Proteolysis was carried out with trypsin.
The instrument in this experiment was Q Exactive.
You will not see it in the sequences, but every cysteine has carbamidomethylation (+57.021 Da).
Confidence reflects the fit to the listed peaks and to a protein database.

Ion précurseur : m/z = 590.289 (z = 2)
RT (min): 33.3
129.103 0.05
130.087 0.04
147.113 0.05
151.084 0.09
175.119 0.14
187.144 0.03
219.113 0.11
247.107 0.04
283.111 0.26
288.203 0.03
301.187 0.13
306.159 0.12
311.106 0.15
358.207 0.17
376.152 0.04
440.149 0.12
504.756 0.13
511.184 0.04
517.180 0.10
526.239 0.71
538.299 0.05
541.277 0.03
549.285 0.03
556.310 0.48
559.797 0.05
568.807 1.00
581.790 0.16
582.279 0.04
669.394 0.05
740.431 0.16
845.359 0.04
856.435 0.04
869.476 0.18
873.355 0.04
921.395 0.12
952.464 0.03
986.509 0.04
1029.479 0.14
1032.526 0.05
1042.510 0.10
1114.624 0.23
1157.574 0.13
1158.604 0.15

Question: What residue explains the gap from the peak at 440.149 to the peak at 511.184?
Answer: The interval measures 71.035 and matches alanine (A), residue mass 71.037.

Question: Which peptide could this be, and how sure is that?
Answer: M(+15.99)YEALPTGPGK (confidence 0.99)

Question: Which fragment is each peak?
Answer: 556.310 (y6), 283.111 (a2), 869.476 (y9), 358.207 (y4), 740.431 (y8), 311.106 (b2), 301.187 (y3), 440.149 (b3), 129.103 (y1-18), 669.394 (y7), 147.113 (y1), 538.299 (y6-18), 130.087 (y1-17), 376.152 (b3-64), 511.184 (b4), 247.107 (b2-64)

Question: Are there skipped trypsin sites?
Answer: Missed sites: 0.

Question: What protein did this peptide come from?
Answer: Superoxide dismutase [Cu-Zn] (sodC, P15453), residues 26 to 36.

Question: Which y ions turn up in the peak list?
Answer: y1, y3, y4, y6, y7, y8 and y9.

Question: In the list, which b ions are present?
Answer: b2, b3 and b4.